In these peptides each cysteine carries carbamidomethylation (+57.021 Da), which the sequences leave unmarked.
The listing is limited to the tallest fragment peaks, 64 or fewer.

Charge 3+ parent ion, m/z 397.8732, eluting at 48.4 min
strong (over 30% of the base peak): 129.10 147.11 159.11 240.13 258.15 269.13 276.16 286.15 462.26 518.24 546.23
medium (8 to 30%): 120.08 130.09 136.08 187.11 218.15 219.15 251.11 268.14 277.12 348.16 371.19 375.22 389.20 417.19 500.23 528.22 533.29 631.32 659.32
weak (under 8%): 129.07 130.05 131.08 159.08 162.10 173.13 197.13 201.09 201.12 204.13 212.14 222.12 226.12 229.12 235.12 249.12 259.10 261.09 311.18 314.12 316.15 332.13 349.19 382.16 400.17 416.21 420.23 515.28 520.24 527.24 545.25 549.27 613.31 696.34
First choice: ERMEIASVEK (confidence 99%)
PTMs: none | Monoisotopic mass: 1190.5965 Da | Precursor mass error: +1.0 ppm | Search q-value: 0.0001 | Organism: Fusobacterium nucleatum | Residues whose order the peaks leave open: E1-R2
Identified fragments: y1-18 = 129.10, y1-17 = 130.09, internal AS-28 = 131.08, y1 = 147.11, internal AS = 159.08, internal SV-28 = 159.11, internal SV = 187.11, internal VE-28 = 201.12, internal VE = 229.12, y2-18 = 258.15, internal ME = 261.09, b2-18 = 268.14, b2-17 = 269.13, y2 = 276.16, b2 = 286.15, internal SVE = 316.15, y3 = 375.22, a3 = 389.20, b3-17 = 400.17, b3 = 417.19, y4 = 462.26, y5-18 = 515.28, a4 = 518.24, b4-18 = 528.22, y5 = 533.29, b4 = 546.23, a5 = 631.32, b5 = 659.32

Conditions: The sample originates from Fusobacterium nucleatum subsp. nucleatum ATCC 23726. Sample conditions: strain: ATCC 23726; material: cells; genome: NZ_CP028109.1. Protein digestion was performed with trypsin. Tandem mass spectra were obtained on Orbitrap Fusion by means of HCD fragmentation.